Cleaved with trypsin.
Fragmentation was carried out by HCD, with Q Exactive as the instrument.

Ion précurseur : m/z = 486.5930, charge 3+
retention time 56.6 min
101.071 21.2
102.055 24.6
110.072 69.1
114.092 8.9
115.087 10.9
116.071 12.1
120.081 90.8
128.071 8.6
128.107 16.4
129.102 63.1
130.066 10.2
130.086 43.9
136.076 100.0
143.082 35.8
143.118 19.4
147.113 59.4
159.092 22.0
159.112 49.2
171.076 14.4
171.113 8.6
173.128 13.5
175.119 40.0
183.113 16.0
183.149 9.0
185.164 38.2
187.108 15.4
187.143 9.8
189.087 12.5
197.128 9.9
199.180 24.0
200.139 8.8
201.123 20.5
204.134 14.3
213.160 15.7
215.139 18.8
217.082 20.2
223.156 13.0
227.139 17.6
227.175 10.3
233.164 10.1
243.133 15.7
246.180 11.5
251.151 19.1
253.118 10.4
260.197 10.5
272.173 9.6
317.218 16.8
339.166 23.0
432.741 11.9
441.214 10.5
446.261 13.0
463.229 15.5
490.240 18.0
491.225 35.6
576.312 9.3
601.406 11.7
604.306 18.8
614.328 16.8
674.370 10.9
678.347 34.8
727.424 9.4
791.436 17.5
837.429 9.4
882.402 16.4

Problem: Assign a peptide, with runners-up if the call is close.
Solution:
1. QEIHIYDLEAVK | high, 99%

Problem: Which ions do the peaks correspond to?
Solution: 147.11 y_1; 246.18 y_2; 317.22 y_3; 159.11 y_3^2; 446.26 y_4; 674.37 y_6; 837.43 y_7; 129.10 y_1-H2O; 130.09 y_1-NH3; 490.24 b_4-H2O; 491.23 b_4-NH3; 604.31 b_5-NH3; 882.40 b_7-NH3; 441.21 b_7-H2O^2; 101.07 a_1; 102.06 E immonium; 110.07 H immonium; 136.08 Y immonium